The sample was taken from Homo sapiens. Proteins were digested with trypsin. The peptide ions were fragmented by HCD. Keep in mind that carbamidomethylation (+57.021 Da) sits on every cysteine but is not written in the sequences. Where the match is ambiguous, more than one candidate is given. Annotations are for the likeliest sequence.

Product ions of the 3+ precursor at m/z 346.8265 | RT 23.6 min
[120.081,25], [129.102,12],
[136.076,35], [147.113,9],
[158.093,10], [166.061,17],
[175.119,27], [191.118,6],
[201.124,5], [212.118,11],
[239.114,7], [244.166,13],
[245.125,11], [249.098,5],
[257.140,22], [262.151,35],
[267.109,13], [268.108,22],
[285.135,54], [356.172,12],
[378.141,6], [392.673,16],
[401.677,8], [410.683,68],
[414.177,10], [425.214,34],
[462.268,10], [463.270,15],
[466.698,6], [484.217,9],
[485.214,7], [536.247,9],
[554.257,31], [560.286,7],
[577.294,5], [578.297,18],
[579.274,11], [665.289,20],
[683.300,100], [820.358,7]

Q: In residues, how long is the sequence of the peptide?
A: It contains 8 residues.

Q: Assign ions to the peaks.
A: 175.119 (y1), 262.151 (y2), 425.214 (y3), 554.257 (y4), 683.300 (y5), 820.358 (y6), 410.683 (y6++), 484.217 (y7++), 356.172 (b3), 485.214 (b4), 158.093 (y1-NH3), 245.125 (y2-NH3), 536.247 (y4-H2O), 665.289 (y5-H2O), 401.677 (y6-H2O++), 191.118 (a2), 239.114 (HE-CO internal), 249.098 (HE-H2O internal), 257.140 (FH-CO internal), 267.109 (HE internal), 285.135 (FH internal), 414.177 (FHE internal), 120.081 (Imm-F), 136.076 (Imm-Y)

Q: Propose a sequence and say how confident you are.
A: AFHEEYSR [firm, 99%]

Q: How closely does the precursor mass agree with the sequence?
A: A theoretical m/z of 346.8262 puts the error at +1.0 ppm.

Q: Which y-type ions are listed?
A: y1, y2, y3, y4, y5, y6 and y7.